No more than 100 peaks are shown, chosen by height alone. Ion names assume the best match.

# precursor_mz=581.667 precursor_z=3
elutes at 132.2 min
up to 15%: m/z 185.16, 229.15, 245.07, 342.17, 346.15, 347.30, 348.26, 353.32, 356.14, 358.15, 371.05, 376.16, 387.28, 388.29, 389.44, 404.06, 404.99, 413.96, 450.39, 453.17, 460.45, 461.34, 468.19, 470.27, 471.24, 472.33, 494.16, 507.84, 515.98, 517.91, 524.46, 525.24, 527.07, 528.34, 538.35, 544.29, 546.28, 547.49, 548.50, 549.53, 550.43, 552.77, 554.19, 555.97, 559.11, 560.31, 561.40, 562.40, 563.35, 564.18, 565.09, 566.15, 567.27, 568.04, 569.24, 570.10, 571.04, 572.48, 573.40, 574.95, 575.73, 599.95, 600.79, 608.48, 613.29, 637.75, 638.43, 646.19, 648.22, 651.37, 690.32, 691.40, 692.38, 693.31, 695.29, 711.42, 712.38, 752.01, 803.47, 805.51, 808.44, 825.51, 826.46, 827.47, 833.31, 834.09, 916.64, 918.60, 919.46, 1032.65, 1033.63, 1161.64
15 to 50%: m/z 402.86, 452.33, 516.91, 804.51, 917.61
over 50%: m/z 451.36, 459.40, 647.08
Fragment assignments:
mz,ion
451.36,y1 +K[TMTpro]
711.42,y3 +EM
826.46,y4 +D
470.27,y5++ +L
562.40,b3 +[TMTpro]-ASV
691.40,b4 +E
804.51,b5 +L
402.86,b5++
917.61,b6 +L
459.40,b6++
1032.65,b7 +D
516.91,b7++
647.08,b9++ +EM
808.44,y4-H2O
450.39,b6-H2O++
507.84,b7-H2O++
572.48,b8-H2O++
452.33,y1 13C
692.38,b4 13C
712.38,y3 13C
805.51,b5 13C
827.47,y4 13C
918.60,b6 13C
1033.63,b7 13C
Match: [TMTpro]-ASVELLDEMK[TMTpro] (confident)
Modifications: a TMTpro tag on the N-terminus and a TMTpro tag on K10
Formula: C64[13C]14H133N13[15N]4O24S
Explained intensity: 71%
Bonds covered: 6 of 9
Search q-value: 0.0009
From protein: Protein Aster-A (GRAMD1A, Q96CP6)
Protein's organism: Homo sapiens
Precursor neutral mass: 1741.979 Da
Order not fixed by the main ion series: A1-V3, E8-M9

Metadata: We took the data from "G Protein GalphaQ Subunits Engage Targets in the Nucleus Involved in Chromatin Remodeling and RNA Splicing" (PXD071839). Material from Homo sapiens was analysed. Sample conditions: strain: HEK293A; material: cells; extract: streptavidin pulldown of biotinylated proteins; multiplexed conditions: Galphaq(Q209L)-TurboID, Galphaq(wild type)-TurboID, TurboID-CaaX control. Protease used: trypsin. Spectra were recorded on Orbitrap Fusion using CID fragmentation. Fragments were measured at unit resolution, so match them within 0.5 m/z.